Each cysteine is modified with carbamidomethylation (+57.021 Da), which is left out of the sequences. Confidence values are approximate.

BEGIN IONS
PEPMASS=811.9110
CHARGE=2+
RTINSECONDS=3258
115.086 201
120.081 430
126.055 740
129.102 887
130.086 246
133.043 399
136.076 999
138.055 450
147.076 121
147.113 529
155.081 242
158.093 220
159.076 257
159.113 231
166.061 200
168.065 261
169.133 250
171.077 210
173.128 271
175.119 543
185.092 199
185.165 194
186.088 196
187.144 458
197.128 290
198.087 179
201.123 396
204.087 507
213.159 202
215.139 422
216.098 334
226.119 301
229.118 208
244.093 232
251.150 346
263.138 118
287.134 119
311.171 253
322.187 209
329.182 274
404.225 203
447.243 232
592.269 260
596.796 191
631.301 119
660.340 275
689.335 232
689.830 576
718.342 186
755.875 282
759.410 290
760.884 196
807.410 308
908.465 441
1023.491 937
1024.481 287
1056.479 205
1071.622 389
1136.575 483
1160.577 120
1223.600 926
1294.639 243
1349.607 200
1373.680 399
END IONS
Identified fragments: 175.119 is y1 | 404.225 is y3 | 660.340 is y5 | 807.410 is y6 | 908.465 is y7 | 1023.491 is y8 | 1136.575 is y9 | 1223.600 is y10 | 1294.639 is y11 | 215.139 is b2 | 329.182 is b3 | 158.093 is y1-NH3 | 197.128 is b2-H2O | 311.171 is b3-H2O | 187.144 is a2 | 287.134 is int TNA | 120.081 is F immonium
Ranked matches:
1. LTNASLDTFQQQTR	99%
Modifications: none | Formula: C68H111N21O25 | Monoisotopic mass: 1621.8060 Da | Mass error: +0.9 ppm | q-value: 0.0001 | Protein match: Utp14 protein (GL50803_008243, A8B6S1) | Residues: 272-285 | Protein's organism: Giardia intestinalis | Measured neutral mass: 1621.807 Da | Order taken from the database: L1-T2, Q12-T13

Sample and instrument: The origin of the sample is Giardia lamblia ATCC 50803. Trophozoites grown to 80% confluence in TYI-S-33, PBS-washed pellets lysed in octyl glucopyranoside/6 M urea, reduced, alkylated, on-filter trypsin digest; label-free 150 min C18 reversed-phase gradient on Q Exactive Plus Orbitrap. Recorded for this sample: material: trophozoite cells; medium: TYI-S-33; strain: WB-C6; genotype: parental, metronidazole sensitive. Digest: trypsin. Instrument: Q Exactive Plus (fragmentation by HCD).